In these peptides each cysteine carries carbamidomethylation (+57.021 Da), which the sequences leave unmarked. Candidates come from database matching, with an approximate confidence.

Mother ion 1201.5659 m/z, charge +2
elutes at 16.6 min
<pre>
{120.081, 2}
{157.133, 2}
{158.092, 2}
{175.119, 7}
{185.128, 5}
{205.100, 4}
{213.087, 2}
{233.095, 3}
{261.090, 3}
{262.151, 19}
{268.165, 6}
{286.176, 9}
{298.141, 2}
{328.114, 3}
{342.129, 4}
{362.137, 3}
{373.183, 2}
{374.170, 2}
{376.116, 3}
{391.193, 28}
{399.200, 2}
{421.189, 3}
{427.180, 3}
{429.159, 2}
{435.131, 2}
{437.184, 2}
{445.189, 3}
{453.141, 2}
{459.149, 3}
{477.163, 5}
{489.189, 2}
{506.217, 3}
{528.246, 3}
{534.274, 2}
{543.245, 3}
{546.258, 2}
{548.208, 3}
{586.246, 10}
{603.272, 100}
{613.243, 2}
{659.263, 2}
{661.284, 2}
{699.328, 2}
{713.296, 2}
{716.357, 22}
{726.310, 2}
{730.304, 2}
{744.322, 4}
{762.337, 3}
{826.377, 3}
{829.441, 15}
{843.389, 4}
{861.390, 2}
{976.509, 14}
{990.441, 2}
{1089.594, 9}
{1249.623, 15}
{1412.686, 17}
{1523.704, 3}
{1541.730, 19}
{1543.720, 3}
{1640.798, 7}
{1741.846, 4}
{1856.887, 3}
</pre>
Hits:
1) LATMEDTVEYCLFLIPDESR: 0.99
Mods: only the fixed ones
Formula: C105H164N24O36S2
Calculated mass: 2401.1181 Da
Precursor mass error: -0.4 ppm
Intensity explained: 91%
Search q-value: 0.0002
Precursor neutral mass: 2401.117 Da
Order taken from the database: L1-A2, M4-E5
Matched peaks: 120.081 immonium F | 157.133 a2 | 158.092 y1-NH3 | 175.119 y1 | 185.128 b2 | 205.100 internal TM-CO | 213.087 internal PD | 233.095 internal TM | 261.090 internal ME | 262.151 y2 | 268.165 b3-H2O | 286.176 b3 | 342.129 internal PDE | 362.137 internal TME | 373.183 y3-H2O | 374.170 y3-NH3 | 376.116 internal MED | 391.193 y3 | 421.189 internal CLF | 429.159 internal PDES | 435.131 internal EYC-H2O | 437.184 internal YCL | 445.189 internal EDTV | 453.141 internal EYC | 477.163 internal TMED | 489.189 y4-NH3 | 506.217 y4 | 528.246 b5-H2O | 534.274 internal CLFL | 546.258 b5 | 586.246 y5-NH3 | 603.272 y5 | 661.284 b6 | 699.328 y6-NH3 | 716.357 y6 | 744.322 b7-H2O | 762.337 b7 | 829.441 y7 | 843.389 b8-H2O | 976.509 y8 | 990.441 b9 | 1089.594 y9 | 1249.623 y10 | 1412.686 y11 | 1541.730 y12 | 1640.798 y13 | 1741.846 y14 | 1856.887 y15

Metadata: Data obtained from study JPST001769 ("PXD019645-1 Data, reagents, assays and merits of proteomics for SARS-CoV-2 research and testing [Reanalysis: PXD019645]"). Digestion of the proteins employed trypsin. Measured on Orbitrap Fusion Lumos.